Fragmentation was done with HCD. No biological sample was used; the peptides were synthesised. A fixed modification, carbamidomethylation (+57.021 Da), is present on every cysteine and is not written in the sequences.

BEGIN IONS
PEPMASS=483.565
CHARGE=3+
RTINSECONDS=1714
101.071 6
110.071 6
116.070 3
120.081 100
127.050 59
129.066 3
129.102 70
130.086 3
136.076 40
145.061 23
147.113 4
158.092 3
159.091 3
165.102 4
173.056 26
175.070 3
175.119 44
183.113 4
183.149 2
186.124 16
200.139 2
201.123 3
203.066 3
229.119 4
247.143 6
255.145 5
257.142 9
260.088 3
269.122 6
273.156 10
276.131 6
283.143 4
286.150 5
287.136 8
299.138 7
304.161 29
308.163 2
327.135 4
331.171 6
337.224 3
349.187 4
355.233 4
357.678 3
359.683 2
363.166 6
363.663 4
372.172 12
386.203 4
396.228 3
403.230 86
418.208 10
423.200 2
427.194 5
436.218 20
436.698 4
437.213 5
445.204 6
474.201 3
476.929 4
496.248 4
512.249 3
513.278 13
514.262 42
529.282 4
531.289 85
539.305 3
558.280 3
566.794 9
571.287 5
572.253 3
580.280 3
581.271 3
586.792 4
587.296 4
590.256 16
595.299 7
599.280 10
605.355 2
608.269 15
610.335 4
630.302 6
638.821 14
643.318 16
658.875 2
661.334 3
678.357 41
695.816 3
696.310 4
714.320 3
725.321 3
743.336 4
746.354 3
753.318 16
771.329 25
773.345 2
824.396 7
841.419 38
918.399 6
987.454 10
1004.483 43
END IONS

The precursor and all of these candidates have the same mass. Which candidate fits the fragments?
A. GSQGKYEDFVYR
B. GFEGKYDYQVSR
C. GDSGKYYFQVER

C (GDSGKYYFQVER). Matches among the b and y ions: 2 for A, 2 for B and 16 for C.

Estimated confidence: very high, 99%
Identified fragments: imm F at 120.081; y3 at 403.230; y4 at 531.289; y1 at 175.119; y7 at 1004.483; y4-NH3 at 514.262; y5 at 678.357; imm Y at 136.076; y6 at 841.419; y2 at 304.161; b2 at 173.056; b7 at 771.329; a2 at 145.061; int(SGKY) at 436.218; int(GK) at 186.124; b6-H2O at 590.256; b7-H2O at 753.318; b6 at 608.269; y10 2+ at 638.821; y4-H2O at 513.278; y7-NH3 at 987.454; int(SGK) at 273.156; y8 2+ at 566.794; y4-H2O 2+ at 257.142; y2-NH3 at 287.136; y9 2+ at 595.299; int(YY-CO) at 299.138; y6-NH3 at 824.396; y10-NH3 2+ at 630.302; y5-NH3 2+ at 331.171; imm Q at 101.071; b8 at 918.399; b5 at 445.204; y2-H2O at 286.150; int(SGK-H2O) at 255.145; b5-H2O at 427.194; int(YY) at 327.135; y9-NH3 2+ isotope at 587.296; y9-NH3 2+ at 586.792; int(VE) at 229.119; int(GKY) at 349.187; a7 at 743.336; y3-NH3 at 386.203; int(DS-CO) at 175.070; b3 at 260.088; y8-NH3 2+ at 558.280; y5-NH3 at 661.334; y1-NH3 at 158.092; int(DS) at 203.066; int(GKYY) at 512.249; int(YYF) at 474.201; int(VE-CO) at 201.123